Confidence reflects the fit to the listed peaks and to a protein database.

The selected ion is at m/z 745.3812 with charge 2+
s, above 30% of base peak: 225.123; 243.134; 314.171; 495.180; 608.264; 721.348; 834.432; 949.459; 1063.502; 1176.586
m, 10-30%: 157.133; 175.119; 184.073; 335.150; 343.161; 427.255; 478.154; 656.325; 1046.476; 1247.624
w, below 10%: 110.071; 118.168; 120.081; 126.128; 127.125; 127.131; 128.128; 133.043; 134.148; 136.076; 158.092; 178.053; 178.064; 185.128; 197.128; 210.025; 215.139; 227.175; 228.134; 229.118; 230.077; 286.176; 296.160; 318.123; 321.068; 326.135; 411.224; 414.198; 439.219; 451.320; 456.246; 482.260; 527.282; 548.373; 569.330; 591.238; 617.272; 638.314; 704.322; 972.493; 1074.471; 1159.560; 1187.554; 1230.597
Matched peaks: 133.04 is imm. C(cam), 157.13 is LA-CO internal, 158.09 is y1-NH3, 175.12 is y1, 185.13 is LA internal, 215.14 is a2, 225.12 is b2-H2O, 227.18 is LL internal, 228.13 is LN internal, 229.12 is DL internal, 230.08 is ND internal, 243.13 is b2, 286.18 is a3, 296.16 is b3-H2O, 314.17 is b3, 318.12 is y2-NH3, 321.07 is C[+57.0215]C[+57.0215] internal, 335.15 is y2, 343.16 is LND internal, 414.20 is ALND internal, 427.26 is b4, 456.25 is LNDL internal, 478.15 is y3-NH3, 495.18 is y3, 591.24 is y4-NH3, 608.26 is y4, 638.31 is b6-H2O, 656.33 is b6, 704.32 is y5-NH3, 721.35 is y5, 834.43 is y6, 949.46 is y7, 1046.48 is y8-NH3, 1063.50 is y8, 1159.56 is y9-NH3, 1176.59 is y9, 1230.60 is y10-NH3, 1247.62 is y10
Proposed peptides: {"[+42.0106]-SLALNDLLIC[+57.0215]C[+57.0215]R": 0.99}
Formula: C62H108N18O20S2
Error: +3.3 ppm
Share of listed intensity explained: 86%
Bond coverage: 10 of 11
From protein: Serine-protein kinase ATM (Atm, Q62388)
Residues: 2-13
Taxon: Mus musculus
Neutral mass: 1488.748 Da
Residues the ladder does not order: S1-L2

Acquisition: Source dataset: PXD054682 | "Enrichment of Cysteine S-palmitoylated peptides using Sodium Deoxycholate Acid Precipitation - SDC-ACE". Organisms in this study: Acyrthosiphon pisum and Mus musculus. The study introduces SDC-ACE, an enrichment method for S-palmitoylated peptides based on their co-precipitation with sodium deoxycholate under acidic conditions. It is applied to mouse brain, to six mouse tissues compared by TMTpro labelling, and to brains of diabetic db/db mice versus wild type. Recorded for this sample: material: tissue membrane protein fraction (pooled TMT mix of six tissues); tmt channels: kidney, heart, brain, liver, brown adipose tissue, white adipose tissue (2 replicates each), tissue mixture; extract: SDC-ACE enriched de-palmitoylated peptides; method: TMTpro labelling, high pH RP fractionation, Orbitrap Exploris 480, HCD; fraction: high pH fraction 02. Proteins were cut into peptides with trypsin. Tandem mass spectra were obtained by HCD.